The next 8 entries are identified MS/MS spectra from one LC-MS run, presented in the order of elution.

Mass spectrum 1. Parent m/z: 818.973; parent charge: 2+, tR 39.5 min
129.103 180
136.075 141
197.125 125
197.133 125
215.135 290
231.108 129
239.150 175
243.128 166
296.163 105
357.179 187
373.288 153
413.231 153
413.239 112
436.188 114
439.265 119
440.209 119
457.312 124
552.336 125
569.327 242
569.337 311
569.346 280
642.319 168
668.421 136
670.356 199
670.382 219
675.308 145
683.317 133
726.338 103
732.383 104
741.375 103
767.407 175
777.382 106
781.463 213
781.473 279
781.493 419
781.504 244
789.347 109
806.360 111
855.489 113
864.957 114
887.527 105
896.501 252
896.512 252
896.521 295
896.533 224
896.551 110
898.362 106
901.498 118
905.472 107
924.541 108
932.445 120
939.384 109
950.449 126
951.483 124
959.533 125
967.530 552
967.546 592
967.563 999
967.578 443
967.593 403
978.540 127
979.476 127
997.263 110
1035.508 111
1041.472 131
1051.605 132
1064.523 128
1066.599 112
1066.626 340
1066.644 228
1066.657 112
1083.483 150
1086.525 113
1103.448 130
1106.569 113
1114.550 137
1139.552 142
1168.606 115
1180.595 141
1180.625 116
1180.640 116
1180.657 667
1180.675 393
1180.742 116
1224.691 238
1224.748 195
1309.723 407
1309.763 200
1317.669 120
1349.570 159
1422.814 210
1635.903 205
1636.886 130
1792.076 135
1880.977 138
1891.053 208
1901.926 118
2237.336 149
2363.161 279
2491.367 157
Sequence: LTLENVADLVRPSPL
Match confidence: 99%
Mods: none; Share of listed intensity explained: 25%; Neutral mass: 1635.931 Da; Order not fixed by the main ion series: L1-T2, P12-L15
Peak assignments: b2-H2O at 197.125, b2 at 215.135, int(LEN) at 357.179, y4 at 413.239, b4-H2O at 439.265, y5 at 569.337, y6 at 668.421, b6 at 670.382, y7 at 781.493, y8 at 896.521, y9 at 967.563, y10 at 1066.626, y11 at 1180.675, b11 at 1224.691, y12 at 1309.723, y13 at 1422.814

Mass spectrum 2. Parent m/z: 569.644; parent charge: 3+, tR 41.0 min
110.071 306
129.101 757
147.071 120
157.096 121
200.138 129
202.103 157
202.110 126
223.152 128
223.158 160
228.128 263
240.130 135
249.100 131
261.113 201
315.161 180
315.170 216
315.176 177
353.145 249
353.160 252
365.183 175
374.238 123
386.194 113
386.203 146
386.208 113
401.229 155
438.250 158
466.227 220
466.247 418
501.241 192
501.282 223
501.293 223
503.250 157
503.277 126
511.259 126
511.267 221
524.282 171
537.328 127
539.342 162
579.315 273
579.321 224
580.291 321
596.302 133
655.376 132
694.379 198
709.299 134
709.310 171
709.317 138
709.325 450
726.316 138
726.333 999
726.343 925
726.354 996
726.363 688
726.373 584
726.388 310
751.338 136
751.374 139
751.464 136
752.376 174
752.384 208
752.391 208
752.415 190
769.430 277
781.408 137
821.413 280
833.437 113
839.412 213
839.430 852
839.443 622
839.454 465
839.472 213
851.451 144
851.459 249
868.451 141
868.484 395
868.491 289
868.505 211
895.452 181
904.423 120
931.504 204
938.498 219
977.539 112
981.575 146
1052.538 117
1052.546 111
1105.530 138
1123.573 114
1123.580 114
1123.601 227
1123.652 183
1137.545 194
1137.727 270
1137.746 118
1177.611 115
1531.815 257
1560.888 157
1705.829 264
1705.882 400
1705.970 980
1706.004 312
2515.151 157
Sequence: GVLNSLANVLSQHLNQ
Match confidence: 99%
Mods: none; Share of listed intensity explained: 28%; Neutral mass: 1705.910 Da; Order not fixed by the main ion series: G1-V2, L3-L6, S11-Q12, H13-L14
Peak assignments: immonium H at 110.071, a2 at 129.101, y1 at 147.071, b2 at 157.096, y2 at 261.113, int(LNS) at 315.170, int(SQH) at 353.160, int(NSLA) at 386.203, int(LSQH) at 466.247, y4 at 511.259, b7 at 655.376, y6-NH3 at 709.325, y6 at 726.354, b8-NH3 at 752.391, b8 at 769.430, y7-H2O at 821.413, y7 at 839.443, b9-NH3 at 851.459, b9 at 868.491, y8 at 938.498, b10 at 981.575, y9 at 1052.546, y10 at 1123.580, b15 at 1560.888

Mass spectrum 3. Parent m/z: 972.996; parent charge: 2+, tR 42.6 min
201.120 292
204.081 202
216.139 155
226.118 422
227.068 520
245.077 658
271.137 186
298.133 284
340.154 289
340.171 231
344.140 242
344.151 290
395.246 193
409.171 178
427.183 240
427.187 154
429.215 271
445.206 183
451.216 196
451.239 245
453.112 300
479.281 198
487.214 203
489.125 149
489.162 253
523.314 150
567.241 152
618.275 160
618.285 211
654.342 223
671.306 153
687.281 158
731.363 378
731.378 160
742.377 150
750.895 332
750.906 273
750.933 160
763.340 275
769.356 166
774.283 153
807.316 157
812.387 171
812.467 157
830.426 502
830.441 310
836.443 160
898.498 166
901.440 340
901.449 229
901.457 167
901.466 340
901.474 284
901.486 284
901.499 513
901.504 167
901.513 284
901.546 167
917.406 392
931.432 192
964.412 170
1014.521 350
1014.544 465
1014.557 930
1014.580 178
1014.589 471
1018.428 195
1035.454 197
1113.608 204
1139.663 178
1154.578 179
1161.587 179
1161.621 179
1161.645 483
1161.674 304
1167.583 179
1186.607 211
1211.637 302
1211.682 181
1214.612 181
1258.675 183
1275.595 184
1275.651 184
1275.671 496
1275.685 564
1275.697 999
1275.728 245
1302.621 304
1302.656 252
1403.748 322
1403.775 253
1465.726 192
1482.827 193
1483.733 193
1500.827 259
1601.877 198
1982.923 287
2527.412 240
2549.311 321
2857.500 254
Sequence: EDVTPQNFLAVLRGDAEA
Match confidence: 99%
Mods: none; Share of listed intensity explained: 26%; Neutral mass: 1943.977 Da; Order not fixed by the main ion series: E1-D2, G14-A18
Peak assignments: b2-H2O at 227.068, b2 at 245.077, b3 at 344.140, b4-H2O at 427.183, b4 at 445.206, y9++ at 451.239, y6 at 618.285, y7 at 731.363, b13++ at 742.377, y14++ at 750.895, y8 at 830.441, y9 at 901.474, b8 at 931.432, y10 at 1014.557, y11 at 1161.621, a11 at 1186.607, b11 at 1214.612, y12-NH3 at 1258.675, y12 at 1275.671, y13 at 1403.748, y14 at 1500.827, y15 at 1601.877

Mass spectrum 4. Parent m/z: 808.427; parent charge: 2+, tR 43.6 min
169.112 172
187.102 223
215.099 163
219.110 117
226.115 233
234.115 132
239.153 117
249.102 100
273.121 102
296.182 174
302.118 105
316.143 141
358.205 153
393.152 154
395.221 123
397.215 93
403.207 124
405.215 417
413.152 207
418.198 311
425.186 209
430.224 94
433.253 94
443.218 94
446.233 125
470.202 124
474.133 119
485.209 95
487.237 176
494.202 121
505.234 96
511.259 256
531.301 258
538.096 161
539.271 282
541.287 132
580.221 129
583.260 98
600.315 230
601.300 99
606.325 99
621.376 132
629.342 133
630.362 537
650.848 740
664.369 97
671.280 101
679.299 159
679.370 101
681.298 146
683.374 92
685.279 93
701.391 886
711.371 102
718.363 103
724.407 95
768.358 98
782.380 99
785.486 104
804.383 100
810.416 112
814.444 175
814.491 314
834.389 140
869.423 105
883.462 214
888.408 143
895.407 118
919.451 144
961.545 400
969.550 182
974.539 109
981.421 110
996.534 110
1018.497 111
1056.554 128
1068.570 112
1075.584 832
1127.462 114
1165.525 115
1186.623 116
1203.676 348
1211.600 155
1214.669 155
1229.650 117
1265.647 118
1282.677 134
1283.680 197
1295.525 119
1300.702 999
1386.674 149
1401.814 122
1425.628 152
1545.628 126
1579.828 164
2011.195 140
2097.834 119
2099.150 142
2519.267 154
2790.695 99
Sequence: DVTPQNFLAVLRGDA
Match confidence: 99%
Mods: none; Share of listed intensity explained: 40%; Neutral mass: 1614.839 Da; Order not fixed by the main ion series: D1-V2, R12-A15
Peak assignments: a2 at 187.102, b2 at 215.099, b3 at 316.143, y4 at 418.198, int(NFLA) at 446.233, y5 at 531.301, int(PQNFL) at 600.315, y6 at 630.362, y12++ at 650.848, y7-H2O at 683.374, y7 at 701.391, y8 at 814.491, y9 at 961.545, b10-NH3 at 1068.570, y10 at 1075.584, y11-NH3 at 1186.623, y11 at 1203.676, y12-H2O at 1282.677, y12-NH3 at 1283.680, y12 at 1300.702

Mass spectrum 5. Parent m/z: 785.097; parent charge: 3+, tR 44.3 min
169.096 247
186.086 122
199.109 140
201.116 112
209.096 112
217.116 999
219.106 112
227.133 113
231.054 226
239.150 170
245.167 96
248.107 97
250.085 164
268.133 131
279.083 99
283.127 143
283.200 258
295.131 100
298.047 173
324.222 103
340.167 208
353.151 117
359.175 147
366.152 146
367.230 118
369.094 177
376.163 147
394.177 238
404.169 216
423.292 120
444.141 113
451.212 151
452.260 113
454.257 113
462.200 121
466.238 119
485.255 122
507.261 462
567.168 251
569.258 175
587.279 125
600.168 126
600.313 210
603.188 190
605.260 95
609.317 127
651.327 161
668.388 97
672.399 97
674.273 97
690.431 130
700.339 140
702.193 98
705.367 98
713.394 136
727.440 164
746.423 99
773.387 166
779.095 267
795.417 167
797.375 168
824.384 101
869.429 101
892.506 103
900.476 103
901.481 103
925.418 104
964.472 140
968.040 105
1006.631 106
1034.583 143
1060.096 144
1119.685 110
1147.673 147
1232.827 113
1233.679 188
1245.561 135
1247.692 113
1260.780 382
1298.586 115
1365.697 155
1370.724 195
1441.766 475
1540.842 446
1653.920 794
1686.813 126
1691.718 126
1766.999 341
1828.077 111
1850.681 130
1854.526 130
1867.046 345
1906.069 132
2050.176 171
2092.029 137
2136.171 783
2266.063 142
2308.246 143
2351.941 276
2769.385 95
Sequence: (pyro)-QPGQLPFNVIRHAVLLPADSPT
Match confidence: 99%
Mods: cyclisation to pyroglutamate on the N-terminus; Share of listed intensity explained: 36%; Neutral mass: 2352.269 Da; Order not fixed by the main ion series: Q1-P2, G3-Q4, P6-V9, I10-R11, P17-A18, P21-T22
Peak assignments: y2-H2O at 199.109, b2 at 209.096, y2 at 217.116, b3-H2O at 248.107, int(LLP) at 324.222, int(PFN) at 359.175, b4-H2O at 376.163, b4 at 394.177, int(VLLP) at 423.292, b5 at 507.261, y6-H2O at 569.258, y6 at 587.279, y7 at 700.339, parent-H2O+++ at 779.095, y8-H2O at 795.417, b9 at 964.472, b18++ at 968.040, b20-H2O++ at 1060.096, b11 at 1233.679, b12 at 1370.724, b13 at 1441.766, b14 at 1540.842, b15 at 1653.920, b16 at 1766.999, b19 at 2050.176

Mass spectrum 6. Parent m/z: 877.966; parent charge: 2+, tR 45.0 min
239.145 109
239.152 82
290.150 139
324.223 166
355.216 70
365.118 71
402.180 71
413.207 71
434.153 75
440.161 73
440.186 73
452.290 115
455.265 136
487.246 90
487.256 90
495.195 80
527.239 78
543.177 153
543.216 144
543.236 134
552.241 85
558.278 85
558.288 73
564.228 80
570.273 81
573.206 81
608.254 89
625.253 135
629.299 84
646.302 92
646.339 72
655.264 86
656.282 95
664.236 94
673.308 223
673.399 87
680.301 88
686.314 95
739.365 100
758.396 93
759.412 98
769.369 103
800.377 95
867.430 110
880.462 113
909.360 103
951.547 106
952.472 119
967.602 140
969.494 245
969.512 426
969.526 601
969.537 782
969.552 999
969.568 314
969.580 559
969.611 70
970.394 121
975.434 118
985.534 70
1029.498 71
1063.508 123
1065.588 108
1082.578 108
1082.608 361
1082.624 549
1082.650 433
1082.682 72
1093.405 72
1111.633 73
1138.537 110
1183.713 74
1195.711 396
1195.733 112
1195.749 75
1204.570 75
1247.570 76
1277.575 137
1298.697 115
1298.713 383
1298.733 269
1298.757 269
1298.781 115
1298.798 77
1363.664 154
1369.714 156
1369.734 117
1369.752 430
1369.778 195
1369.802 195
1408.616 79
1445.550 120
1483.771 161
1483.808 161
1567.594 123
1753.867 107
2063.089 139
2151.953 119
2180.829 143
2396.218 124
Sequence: DGVNACILPLLQIDRD
Match confidence: 99%
Mods: none; Share of listed intensity explained: 26%; Neutral mass: 1753.917 Da; Order not fixed by the main ion series: D1-V3, P9-L10, Q12-D14, R15-D16
Peak assignments: y2 at 290.150, int(NACI) at 402.180, b5-NH3 at 440.186, int(PLLQ) at 452.290, b6-NH3 at 543.177, y5-NH3 at 629.299, y5 at 646.302, b7-NH3 at 656.282, b7 at 673.308, y6 at 759.412, b8-NH3 at 769.369, y8-H2O at 951.547, y8 at 969.537, y9-NH3 at 1065.588, y9 at 1082.624, y10 at 1195.711, y11 at 1298.713, y12 at 1369.752, y13 at 1483.808

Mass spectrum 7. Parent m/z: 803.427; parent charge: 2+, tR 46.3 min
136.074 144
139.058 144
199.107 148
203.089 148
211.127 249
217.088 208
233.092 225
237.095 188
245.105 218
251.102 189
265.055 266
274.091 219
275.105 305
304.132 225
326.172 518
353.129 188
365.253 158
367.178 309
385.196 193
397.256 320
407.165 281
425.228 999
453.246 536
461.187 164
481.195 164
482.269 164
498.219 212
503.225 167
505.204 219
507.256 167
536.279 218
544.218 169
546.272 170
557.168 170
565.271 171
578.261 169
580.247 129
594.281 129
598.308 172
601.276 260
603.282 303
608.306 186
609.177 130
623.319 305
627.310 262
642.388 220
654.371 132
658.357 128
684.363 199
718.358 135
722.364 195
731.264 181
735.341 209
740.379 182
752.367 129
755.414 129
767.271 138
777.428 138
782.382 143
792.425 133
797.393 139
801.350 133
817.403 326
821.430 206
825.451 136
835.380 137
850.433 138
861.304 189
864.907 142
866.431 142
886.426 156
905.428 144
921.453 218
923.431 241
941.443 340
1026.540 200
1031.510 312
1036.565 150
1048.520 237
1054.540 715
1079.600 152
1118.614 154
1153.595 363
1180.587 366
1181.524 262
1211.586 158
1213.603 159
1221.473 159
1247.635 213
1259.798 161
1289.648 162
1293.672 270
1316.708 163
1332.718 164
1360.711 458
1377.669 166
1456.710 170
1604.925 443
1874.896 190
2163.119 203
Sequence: DPLVDSLGSGIVYSAL
Match confidence: 99%
Mods: none; Share of listed intensity explained: 25%; Neutral mass: 1604.839 Da; Order not fixed by the main ion series: D1-L3, D5-S6, S9-G10, S14-L16
Peak assignments: immonium Y at 136.074, b3 at 326.172, b4 at 425.228, y4 at 453.246, b6 at 627.310, b7-H2O at 722.364, b7 at 740.379, b8 at 797.393, y9 at 866.431, b10-H2O at 923.431, b10 at 941.443, a11 at 1026.540, b11-H2O at 1036.565, b11 at 1054.540, b12 at 1153.595, b13 at 1316.708, b15-H2O at 1456.710

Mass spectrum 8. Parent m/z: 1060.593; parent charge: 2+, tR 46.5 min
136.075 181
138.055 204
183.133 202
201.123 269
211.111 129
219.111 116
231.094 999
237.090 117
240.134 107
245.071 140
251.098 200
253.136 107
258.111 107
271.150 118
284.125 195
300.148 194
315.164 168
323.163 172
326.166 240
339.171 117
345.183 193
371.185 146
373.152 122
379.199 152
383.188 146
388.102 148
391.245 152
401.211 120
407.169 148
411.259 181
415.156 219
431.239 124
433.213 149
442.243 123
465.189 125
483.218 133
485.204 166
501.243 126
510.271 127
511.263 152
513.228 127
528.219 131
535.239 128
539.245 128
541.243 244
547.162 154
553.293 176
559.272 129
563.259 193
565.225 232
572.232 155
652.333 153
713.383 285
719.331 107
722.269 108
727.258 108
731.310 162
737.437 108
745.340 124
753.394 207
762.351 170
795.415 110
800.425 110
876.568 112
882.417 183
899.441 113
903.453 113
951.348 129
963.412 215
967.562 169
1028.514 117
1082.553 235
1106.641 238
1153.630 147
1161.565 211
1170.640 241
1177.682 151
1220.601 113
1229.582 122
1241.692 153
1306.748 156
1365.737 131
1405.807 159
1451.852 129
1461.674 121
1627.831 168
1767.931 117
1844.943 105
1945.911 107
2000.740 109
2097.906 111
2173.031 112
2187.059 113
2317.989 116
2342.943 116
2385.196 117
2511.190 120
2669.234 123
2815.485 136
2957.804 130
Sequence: SLNVADLTSLRAPLDIPIPD
Match confidence: 90%
Mods: none; Share of listed intensity explained: 19%; Neutral mass: 2119.171 Da; Order not fixed by the main ion series: S1-L2, V4-L7, S9-L10, P13-L14, D15-I18, P19-D20
Peak assignments: b2 at 201.123, y2 at 231.094, b3 at 315.164, y3-H2O at 326.166, b7 at 713.383, y10 at 1106.641, b11-NH3 at 1153.630, b11 at 1170.640, b12 at 1241.692, y12 at 1306.748, b14 at 1451.852

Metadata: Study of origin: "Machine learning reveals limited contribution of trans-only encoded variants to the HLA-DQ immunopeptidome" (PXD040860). The specimen is from Homo sapiens. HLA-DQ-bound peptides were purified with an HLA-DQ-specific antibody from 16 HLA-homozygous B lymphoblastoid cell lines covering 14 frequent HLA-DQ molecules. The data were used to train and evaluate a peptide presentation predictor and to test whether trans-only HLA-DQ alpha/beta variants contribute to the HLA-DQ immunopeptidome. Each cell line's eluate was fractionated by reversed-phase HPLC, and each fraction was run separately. Sample details: run type: fraction series; strain: IHW09013; material: HLA-homozygous B lymphoblastoid cells; medium: RPMI with 15% fetal bovine serum and sodium pyruvate; extract: HLA-DQ-bound peptides (SPVL3 antibody affinity eluate); fraction: RP-HPLC fraction 26. The peptides were analyzed without enzymatic digestion. Instrument = TripleTOF 5600.